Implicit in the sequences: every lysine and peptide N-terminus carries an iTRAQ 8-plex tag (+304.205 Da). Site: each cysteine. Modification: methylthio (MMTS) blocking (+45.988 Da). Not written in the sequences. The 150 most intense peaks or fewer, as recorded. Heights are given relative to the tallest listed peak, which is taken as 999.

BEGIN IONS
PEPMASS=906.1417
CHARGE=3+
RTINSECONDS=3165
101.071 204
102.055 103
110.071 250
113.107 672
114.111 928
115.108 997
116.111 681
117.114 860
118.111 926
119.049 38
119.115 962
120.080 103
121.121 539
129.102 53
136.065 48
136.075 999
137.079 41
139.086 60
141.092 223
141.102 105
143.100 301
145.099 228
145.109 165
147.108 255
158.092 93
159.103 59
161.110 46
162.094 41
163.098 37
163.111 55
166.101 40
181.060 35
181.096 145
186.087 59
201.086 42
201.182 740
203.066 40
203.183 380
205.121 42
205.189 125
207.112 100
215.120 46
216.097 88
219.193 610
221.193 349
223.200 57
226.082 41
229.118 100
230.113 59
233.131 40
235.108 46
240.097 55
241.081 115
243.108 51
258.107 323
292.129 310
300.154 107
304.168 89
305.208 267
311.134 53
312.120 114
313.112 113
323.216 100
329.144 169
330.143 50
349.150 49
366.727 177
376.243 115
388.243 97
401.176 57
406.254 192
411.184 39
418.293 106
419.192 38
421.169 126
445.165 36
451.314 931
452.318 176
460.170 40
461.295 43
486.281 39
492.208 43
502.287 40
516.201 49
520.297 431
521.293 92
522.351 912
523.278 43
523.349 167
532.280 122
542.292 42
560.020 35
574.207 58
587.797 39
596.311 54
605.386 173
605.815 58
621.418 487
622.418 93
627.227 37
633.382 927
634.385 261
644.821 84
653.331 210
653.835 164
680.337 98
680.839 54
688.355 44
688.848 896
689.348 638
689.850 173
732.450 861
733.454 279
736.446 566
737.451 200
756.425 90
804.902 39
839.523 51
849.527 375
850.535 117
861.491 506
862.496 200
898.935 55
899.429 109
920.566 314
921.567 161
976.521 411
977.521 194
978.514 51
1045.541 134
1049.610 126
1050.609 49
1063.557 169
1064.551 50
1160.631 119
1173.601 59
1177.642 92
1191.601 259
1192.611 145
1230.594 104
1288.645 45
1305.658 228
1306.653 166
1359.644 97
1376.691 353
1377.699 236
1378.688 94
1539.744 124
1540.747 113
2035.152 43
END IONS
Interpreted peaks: 451.314 = y1 +K; 522.351 = y2 +A; 621.418 = y3 +V; 736.446 = y4 +D; 849.527 = y5 +L; 920.566 = y6 +A; 1049.610 = y7 +E; 406.254 = b1 +T; 520.297 = b2 +N; 633.382 = b3 +I; 732.450 = b4 +V; 861.491 = b5 +E; 976.521 = b6 +N[+0.9840]; 1063.557 = b7 +S; 1191.601 = b8 +Q; 1305.658 = b9 +N; 1376.691 = b10 +A; 1539.744 = b11 +Y; 1160.631 = y8-NH3; 502.287 = b2-H2O; 1045.541 = b7-H2O; 1173.601 = b8-H2O; 1359.644 = b10-NH3; 605.386 = a3; 158.092 = internal NA-CO; 186.087 = internal NA; 201.086 = internal EA; 203.066 = internal N[+0.9840]S; 207.112 = internal AY-CO; 216.097 = internal SQ; 229.118 = internal VE; 230.113 = internal QE-CO; 235.108 = internal AY; 240.097 = internal QE-H2O; 243.108 = internal QN; 258.107 = internal QE; 292.129 = internal YQ; 300.154 = internal ALD; 311.134 = internal QEA-H2O; 329.144 = internal QEA; 349.150 = internal NAY; 401.176 = internal SQNA; 421.169 = internal YQE; 445.165 = internal N[+0.9840]SQN; 492.208 = internal AYQE; 101.071 = immonium Q; 102.055 = immonium E; 136.075 = immonium Y; 305.208 = intact tag; 113.107 = reporter; 114.111 = reporter; 115.108 = reporter; 116.111 = reporter; 117.114 = reporter; 118.111 = reporter; 119.115 = reporter; 121.121 = reporter; 137.079 = immonium Y iso1; 452.318 = y1 iso1; 523.349 = y2 iso1; 622.418 = y3 iso1; 634.385 = b3 iso1; 733.454 = b4 iso1; 737.451 = y4 iso1; 850.535 = y5 iso1; 862.496 = b5 iso1; 921.567 = y6 iso1; 977.521 = b6 iso1; 1050.609 = y7 iso1; 1064.551 = b7 iso1; 1192.611 = b8 iso1; 1306.653 = b9 iso1; 1377.699 = b10 iso1; 1540.747 = b11 iso1
Leading candidate: TNIVEN[+0.9840]SQNAYQEALDVAK
Certainty: near certain
Mods: deamidation on N6
Calculated monoisotopic mass: 2715.4177 Da
Protein match: 14-3-3-like protein 2 (ftt-2, A0A0V1ITI5)
Residues the ladder does not order: none

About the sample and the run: Species sampled: Trichinella pseudospiralis. Proteolysis: trypsin. For these measurements the instrument was Q Exactive.